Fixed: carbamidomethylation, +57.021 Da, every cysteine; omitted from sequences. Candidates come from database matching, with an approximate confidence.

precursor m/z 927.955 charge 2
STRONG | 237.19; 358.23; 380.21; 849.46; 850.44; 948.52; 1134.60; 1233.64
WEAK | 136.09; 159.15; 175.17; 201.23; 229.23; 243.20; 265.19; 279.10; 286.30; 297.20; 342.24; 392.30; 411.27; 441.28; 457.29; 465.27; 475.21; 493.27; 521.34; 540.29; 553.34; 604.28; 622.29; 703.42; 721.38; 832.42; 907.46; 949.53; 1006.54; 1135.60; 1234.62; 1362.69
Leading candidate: TYDLEVWVPAQNTYR
ID confidence: 0.99
Modified residues: none; Formula: C85H123N21O26; Calculated monoisotopic mass: 1853.8948 Da; Intensity explained: 83%; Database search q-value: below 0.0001; Observed mass: 1853.895 Da
Peak annotations:
y1 175.17
y4 553.34
y7 849.46
y8 948.52
y9 1134.60
y10 1233.64
y11 1362.69
b2 265.19
b3 380.21
b4 493.27
b5 622.29
b6 721.38
b7 907.46
b8 1006.54
y7-17 832.42
b4-18 475.21
b5-18 604.28
b6-18 703.42
a2 237.19
a4 465.27
imm. Y 136.09
imm. W 159.15
y7+i 850.44
y8+i 949.53
y9+i 1135.60
y10+i 1234.62

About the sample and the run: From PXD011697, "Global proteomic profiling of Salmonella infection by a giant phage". Sample species: Salmonella phage SPN3US. Conditions of this sample: material: cells; medium: M9CA medium with glucose. Digestion protease: trypsin. Data acquired on Orbitrap Fusion Lumos. Expect fragment mass errors of up to 0.5 m/z.